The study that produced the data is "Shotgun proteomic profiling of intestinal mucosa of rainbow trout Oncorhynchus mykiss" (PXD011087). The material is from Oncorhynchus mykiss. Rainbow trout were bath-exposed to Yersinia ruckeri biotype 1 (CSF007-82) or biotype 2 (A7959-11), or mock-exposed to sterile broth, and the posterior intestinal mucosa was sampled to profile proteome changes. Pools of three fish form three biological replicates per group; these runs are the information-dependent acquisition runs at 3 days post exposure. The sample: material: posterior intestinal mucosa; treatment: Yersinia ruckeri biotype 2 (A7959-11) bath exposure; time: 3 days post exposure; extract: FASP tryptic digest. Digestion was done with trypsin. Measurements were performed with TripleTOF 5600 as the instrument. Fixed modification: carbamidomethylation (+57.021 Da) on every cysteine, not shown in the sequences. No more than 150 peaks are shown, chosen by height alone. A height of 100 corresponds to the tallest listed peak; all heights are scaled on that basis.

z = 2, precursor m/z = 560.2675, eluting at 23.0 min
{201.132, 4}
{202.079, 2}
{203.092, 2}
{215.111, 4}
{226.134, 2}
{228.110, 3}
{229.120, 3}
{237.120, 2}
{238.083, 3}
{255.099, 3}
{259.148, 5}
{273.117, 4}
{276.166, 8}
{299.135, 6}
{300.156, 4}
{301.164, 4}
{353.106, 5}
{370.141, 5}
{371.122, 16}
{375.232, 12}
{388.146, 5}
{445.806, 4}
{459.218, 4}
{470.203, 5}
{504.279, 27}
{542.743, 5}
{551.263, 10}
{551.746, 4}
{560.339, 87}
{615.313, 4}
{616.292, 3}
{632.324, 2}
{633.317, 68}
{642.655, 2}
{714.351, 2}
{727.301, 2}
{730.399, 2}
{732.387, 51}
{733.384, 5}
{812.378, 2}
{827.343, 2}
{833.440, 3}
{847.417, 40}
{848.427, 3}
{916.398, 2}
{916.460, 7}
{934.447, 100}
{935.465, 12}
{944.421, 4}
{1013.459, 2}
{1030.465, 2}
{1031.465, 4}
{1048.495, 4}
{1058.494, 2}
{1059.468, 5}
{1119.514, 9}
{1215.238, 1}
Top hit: ANSDVEEVTR (confident, 99%)
Modifications: none
Mass error: +0.1 ppm
Bond coverage: 8 of 9
Taxon: Oncorhynchus mykiss
Precursor neutral mass: 1118.520 Da
Ions assigned:
internal VE 229.120
b3 273.117
y2 276.166
b4-H2O 370.141
b4-NH3 371.122
y3 375.232
b4 388.146
y8-NH3²⁺ 459.218
y4 504.279
precursor-H2O²⁺ 551.263
precursor-NH3²⁺ 551.746
y5-H2O 615.313
y5-NH3 616.292
y5 633.317
b7-H2O 727.301
y6 732.387
y6 13C 733.384
b8-NH3 827.343
y7 847.417
y7 13C 848.427
y8 934.447
y9-H2O 1030.465
y9-NH3 1031.465
y9 1048.495